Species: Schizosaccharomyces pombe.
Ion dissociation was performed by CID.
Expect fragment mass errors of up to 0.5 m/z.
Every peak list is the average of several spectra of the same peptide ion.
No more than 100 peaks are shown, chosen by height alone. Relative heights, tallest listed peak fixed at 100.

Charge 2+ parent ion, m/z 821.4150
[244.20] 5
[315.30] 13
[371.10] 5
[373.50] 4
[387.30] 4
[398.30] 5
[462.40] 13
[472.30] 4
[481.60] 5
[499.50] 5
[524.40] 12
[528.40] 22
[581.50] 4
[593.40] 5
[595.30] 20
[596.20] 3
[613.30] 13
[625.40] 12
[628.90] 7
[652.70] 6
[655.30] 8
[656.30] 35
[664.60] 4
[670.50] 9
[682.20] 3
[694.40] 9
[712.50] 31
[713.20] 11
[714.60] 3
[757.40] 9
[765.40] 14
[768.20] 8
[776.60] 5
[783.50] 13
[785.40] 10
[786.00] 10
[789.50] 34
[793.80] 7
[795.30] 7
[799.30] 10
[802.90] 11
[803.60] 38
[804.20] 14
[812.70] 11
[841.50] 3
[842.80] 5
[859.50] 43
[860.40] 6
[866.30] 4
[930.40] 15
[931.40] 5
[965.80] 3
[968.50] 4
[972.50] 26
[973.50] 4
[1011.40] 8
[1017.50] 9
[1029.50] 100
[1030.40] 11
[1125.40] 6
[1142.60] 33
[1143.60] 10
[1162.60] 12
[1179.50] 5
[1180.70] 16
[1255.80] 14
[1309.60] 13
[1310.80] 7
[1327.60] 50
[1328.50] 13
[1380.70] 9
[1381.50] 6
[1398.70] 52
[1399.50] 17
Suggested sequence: ASVEILGLM(+15.99)SYM(+15.99)APK (prob. 0.99)
Intensity explained: 66%
Cleavages seen: 11 of 14
Order taken from the database: S2-E4, P14-K15
Peak annotations: 1029.50 y(9), 1398.70 b(13), 1327.60 b(12), 859.50 y(7), 1142.60 y(10), 712.50 y(6), 972.50 y(8), 595.30 b(6)-18, 1399.50 b(13) iso1, 1180.70 b(11), 930.40 b(9), 1255.80 y(11), 765.40 b(8)-18, 315.30 y(3), 1309.60 b(12)-18, 783.50 b(8), 1328.50 b(12) iso1, 613.30 b(6), 462.40 y(4), 625.40 y(5), 1162.60 b(11)-18, 1030.40 y(9) iso1, 812.70 prec-18(2+), 1143.60 y(10) iso1, 786.00 y(14)(2+), 1017.50 b(10), 694.40 y(6)-18, 1380.70 b(13)-18, 670.50 b(7), 860.40 y(7) iso1, 1381.50 b(13)-18 iso1, 244.20 y(2), 931.40 b(9) iso1, 472.30 a(5), 973.50 y(8) iso1, 387.30 b(4), 596.20 b(6)-18 iso1, 841.50 y(7)-18